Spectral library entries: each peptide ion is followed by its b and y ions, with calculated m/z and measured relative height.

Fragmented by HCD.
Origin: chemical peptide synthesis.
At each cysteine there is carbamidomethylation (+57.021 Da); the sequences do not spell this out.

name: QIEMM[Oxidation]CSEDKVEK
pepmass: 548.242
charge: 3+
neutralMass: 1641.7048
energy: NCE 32
mass_to_charge: [147.113,242.150,252.163,276.155,375.224,417.714,497.729,503.319,571.247,618.346,636.767,701.288,747.388,834.420,994.451]
rel: [100,21,8,48,44,8,71,55,83,68,64,70,51,91,74]
ann: ["y1","b2","y4^2","y2","y3","y7^2","y8^2","y4","y9^2","y5","y10^2","y11^2","y6","y7","y8"]

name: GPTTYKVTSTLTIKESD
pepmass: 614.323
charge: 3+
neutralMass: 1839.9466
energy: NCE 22
mass_to_charge: [134.045,155.081,221.077,256.129,346.677,350.119,403.219,424.729,453.743,468.245,478.214,518.769,520.240,575.311,591.298,625.835,692.346,742.896,747.404,793.420,805.430,843.943,848.451,854.462,906.478,1036.531]
rel: [22,5,9,7,10,12,14,5,7,5,18,18,6,14,40,23,100,8,6,18,20,17,5,13,7,17]
ann: ["y1","b2","y2","b3","y6^2","y3","y7^2","b8^2","y8^2","b9^2","y4","b10^2","b5","b11^2","y5","b12^2","y6","y13^2","b7","y14^2","y7","y15^2","b8","b16^2","y8","b10"]

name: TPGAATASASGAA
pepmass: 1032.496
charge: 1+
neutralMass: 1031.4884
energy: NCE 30
mass_to_charge: [199.108,256.129,305.146,327.166,376.183,398.203,499.251,570.288,635.299,657.320,706.337,728.357,815.389,834.395,872.411,931.448,943.448]
rel: [13,14,11,52,7,100,41,72,19,42,9,52,24,7,27,28,45]
ann: ["b2","b3","y4","b4","y5","b5","b6","b7","y8","b8","y9","b9","b10","y11","b11","y12","b12"]

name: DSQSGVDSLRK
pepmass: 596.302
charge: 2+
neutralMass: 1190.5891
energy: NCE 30
mass_to_charge: [147.113,203.066,331.125,418.157,431.243,495.272,503.330,538.788,618.357,717.425,774.447,861.479]
rel: [16,12,13,20,10,26,19,49,46,18,71,100]
ann: ["y1","b2","b3","b4","y8^2","y9^2","y4","y10^2","y5","y6","y7","y8"]

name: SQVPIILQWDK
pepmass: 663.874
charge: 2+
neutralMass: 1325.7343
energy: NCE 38
mass_to_charge: [147.113,216.098,315.166,576.278,689.362,802.446,915.530,1012.583]
rel: [15,100,5,7,11,12,3,14]
ann: ["y1","b2","b3","y4","y5","y6","y7","y8"]

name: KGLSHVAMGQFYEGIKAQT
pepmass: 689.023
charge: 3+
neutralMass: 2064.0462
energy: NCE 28
mass_to_charge: [120.066,311.687,347.206,412.726,447.256,505.266,523.299,560.340,578.800,617.362,622.367,660.332,693.404,724.853,746.404,753.364,824.445,881.466,883.930,909.468,909.472,973.501,1009.525,1056.536,1156.593]
rel: [60,11,29,17,31,100,26,8,87,48,26,27,19,21,63,19,25,21,17,61,61,19,42,26,16]
ann: ["y1","b6^2","b7^2","b8^2","y4","b10^2","b5","y5","b11^2","y6","b6","b12^2","b7","b13^2","y7","b14^2","b8","b9","y16^2","y8","b17^2","b18^2","b10","y9","b11"]